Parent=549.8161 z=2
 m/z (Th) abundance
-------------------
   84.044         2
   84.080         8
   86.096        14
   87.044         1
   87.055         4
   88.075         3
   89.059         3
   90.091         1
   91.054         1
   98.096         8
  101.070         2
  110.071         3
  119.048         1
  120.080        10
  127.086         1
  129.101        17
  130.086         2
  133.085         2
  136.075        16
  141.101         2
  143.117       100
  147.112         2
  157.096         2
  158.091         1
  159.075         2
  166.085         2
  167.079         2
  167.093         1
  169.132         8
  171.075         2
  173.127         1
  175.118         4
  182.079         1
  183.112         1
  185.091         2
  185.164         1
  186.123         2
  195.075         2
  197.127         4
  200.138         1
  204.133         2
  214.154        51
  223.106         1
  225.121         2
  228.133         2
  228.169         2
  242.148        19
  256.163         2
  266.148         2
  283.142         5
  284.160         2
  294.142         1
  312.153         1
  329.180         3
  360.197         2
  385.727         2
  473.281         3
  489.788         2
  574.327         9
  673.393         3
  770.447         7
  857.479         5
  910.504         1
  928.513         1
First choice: (cam)-LASPVTLNAR
How sure: 85%
Not ruled out: something unlisted (prob. 15%)
PTMs: carbamidomethylation on the N-terminus
Precursor error: -1.5 ppm
Backbone bonds with an ion: 8 of 9
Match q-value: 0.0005
Measured neutral mass: 1097.618 Da
Residues the ladder does not order: N8-A9
Peak annotations:
| m/z | ion |
|---|---|
| 86.10 | L/I immonium |
| 87.06 | N immonium |
| 143.12 | a1 |
| 157.10 | internal SP-CO |
| 158.09 | y1-NH3 |
| 159.08 | internal AS |
| 167.08 | internal SP-H2O |
| 169.13 | internal PV-CO |
| 175.12 | y1 |
| 185.09 | internal SP |
| 197.13 | internal PV |
| 200.14 | internal LN-CO |
| 214.15 | a2 |
| 228.13 | internal LN |
| 242.15 | b2 |
| 266.15 | internal SPV-H2O |
| 284.16 | internal SPV |
| 329.18 | b3 |
| 360.20 | y3 |
| 385.73 | y7 2+ |
| 473.28 | y4 |
| 574.33 | y5 |
| 673.39 | y6 |
| 770.45 | y7 |
| 857.48 | y8 |
| 910.50 | y9-H2O |
| 928.51 | y9 |

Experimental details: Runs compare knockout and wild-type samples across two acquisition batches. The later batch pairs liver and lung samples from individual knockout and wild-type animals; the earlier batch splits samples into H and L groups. Proteins were subjected to digestion with trypsin. Note that fragmentation was by HCD.